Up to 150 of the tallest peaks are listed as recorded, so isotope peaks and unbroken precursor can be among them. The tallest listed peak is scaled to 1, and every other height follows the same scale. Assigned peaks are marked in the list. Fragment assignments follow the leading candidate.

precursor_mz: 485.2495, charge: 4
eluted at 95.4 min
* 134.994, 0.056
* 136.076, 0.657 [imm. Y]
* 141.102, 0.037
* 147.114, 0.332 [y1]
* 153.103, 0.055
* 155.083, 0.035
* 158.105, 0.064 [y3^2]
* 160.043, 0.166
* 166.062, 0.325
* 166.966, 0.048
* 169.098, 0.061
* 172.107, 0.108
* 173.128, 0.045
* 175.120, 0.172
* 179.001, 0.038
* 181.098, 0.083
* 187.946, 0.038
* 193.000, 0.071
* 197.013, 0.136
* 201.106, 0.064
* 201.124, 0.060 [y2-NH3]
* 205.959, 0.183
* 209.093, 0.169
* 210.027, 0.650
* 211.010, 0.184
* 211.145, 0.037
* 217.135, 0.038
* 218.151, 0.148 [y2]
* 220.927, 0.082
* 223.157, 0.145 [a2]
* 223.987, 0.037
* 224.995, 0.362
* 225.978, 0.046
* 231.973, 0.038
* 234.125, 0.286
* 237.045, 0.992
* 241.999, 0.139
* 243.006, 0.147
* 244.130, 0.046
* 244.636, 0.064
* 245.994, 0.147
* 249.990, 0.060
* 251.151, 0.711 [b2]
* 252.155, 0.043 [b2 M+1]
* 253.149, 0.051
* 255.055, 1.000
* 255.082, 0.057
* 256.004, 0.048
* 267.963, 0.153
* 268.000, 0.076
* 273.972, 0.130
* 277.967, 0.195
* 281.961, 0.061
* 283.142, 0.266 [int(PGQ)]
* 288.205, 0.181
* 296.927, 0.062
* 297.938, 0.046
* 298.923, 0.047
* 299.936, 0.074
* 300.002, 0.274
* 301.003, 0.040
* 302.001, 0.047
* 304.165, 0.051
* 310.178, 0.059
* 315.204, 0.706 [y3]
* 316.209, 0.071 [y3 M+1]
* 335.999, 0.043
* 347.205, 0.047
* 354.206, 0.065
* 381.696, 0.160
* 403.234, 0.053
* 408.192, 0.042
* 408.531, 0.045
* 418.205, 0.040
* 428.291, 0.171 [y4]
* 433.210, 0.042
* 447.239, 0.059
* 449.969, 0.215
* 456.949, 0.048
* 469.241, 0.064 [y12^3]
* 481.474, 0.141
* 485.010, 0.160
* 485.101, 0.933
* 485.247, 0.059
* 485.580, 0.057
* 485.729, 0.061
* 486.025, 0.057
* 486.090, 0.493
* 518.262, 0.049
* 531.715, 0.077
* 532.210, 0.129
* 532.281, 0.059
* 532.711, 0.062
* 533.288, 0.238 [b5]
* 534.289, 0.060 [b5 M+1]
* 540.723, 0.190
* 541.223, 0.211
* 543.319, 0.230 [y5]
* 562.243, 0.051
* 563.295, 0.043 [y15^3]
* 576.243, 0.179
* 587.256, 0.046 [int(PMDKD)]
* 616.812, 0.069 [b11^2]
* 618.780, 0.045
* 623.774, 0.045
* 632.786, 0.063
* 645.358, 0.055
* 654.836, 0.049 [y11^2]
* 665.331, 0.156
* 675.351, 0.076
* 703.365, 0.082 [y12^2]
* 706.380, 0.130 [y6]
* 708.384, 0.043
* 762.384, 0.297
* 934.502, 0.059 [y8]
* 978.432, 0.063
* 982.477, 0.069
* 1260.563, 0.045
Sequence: IHPGQPMDKDLYDLPAK, 99%
Precursor error: -1.4 ppm

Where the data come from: The proteins were cleaved with trypsin. Measured on Q Exactive.